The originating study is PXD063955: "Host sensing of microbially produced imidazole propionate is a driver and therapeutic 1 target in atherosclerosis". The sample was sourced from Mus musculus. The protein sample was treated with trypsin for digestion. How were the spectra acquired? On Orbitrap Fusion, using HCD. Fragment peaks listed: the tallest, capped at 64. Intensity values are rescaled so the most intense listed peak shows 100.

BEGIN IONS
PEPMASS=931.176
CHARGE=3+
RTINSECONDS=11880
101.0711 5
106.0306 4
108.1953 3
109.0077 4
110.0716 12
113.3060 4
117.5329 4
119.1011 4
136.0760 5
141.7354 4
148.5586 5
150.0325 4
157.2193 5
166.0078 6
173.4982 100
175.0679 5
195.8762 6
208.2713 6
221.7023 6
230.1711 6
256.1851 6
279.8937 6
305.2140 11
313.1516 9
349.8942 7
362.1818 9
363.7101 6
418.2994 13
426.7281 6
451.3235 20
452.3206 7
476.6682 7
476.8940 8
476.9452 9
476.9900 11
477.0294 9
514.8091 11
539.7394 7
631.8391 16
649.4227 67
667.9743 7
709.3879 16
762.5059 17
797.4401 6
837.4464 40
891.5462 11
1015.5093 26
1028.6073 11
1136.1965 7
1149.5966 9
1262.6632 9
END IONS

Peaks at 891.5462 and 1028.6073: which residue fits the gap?
A gap of 137.0611 fits histidine (H), residue mass 137.0589.

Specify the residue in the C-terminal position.
Lysine, symbol K.

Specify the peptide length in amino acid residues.
It has 19 residues.

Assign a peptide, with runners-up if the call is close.
(tmtpro)-EFQQPSQIAESTIHEIPTK(tmtpro) (very strong, 99%)

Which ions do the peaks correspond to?
101.0711 -> immonium Q, 110.0716 -> immonium H, 305.2140 -> intact tag, 313.1516 -> int QPS, 451.3235 -> y1, 514.8091 -> y6 2+, 649.4227 -> y3, 709.3879 -> b3, 762.5059 -> y4, 837.4464 -> b4, 891.5462 -> y5, 1015.5093 -> b15 2+, 1028.6073 -> y6, 1149.5966 -> b7, 1262.6632 -> b8

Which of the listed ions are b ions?
b3, b4, b7, b8 and b15.